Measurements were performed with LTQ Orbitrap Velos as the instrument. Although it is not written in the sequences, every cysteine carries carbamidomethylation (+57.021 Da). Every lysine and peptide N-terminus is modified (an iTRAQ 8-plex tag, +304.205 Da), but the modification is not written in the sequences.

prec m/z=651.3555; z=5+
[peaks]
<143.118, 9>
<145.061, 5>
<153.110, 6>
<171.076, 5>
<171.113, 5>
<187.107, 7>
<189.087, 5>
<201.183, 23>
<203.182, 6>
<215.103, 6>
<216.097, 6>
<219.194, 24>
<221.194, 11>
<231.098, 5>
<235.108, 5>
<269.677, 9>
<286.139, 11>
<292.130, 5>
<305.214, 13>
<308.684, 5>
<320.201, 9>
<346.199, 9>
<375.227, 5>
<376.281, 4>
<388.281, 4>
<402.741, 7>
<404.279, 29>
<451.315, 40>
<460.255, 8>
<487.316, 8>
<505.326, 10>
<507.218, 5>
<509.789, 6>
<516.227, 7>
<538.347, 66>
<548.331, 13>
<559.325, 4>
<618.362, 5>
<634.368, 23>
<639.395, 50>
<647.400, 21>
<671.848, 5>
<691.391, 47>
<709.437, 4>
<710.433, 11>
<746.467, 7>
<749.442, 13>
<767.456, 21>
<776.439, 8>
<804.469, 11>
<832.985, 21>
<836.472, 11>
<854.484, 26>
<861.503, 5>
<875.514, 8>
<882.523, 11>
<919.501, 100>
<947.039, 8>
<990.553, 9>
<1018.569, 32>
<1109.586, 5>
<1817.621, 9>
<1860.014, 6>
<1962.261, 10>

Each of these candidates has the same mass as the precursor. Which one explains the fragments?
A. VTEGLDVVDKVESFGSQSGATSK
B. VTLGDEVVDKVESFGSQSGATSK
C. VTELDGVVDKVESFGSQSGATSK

Option A.

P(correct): 0.99
Explained peaks:
b6: 919.501
y2: 538.347
y3: 639.395
b4: 691.391
y1: 451.315
b7: 1018.569
b1: 404.279
y6: 854.484
b3: 634.368
b10(2+): 832.985
y5: 767.456
int VDK: 647.400
y5-H2O: 749.442
int DK: 548.331
whole tag: 305.214
y4: 710.433
int GLD: 286.139
b5: 804.469
y6-H2O: 836.472
b11(2+): 882.523
b2: 505.326
y3(2+): 320.201
y2(2+): 269.677
int GL-CO: 143.118
b13(2+): 990.553
b2-H2O: 487.316
b12(2+): 947.039
int DKVE: 776.439
int DV-CO: 187.107
int VVDK: 746.467
int DV: 215.103
int SQ: 216.097
y11-H2O(2+): 671.848
int SFG: 292.130
int TE: 231.098
int GL: 171.113
int SF: 235.108
int GS: 145.061
y5-H2O(2+): 375.227
int TS: 189.087
int TS-H2O: 171.076
a1: 376.281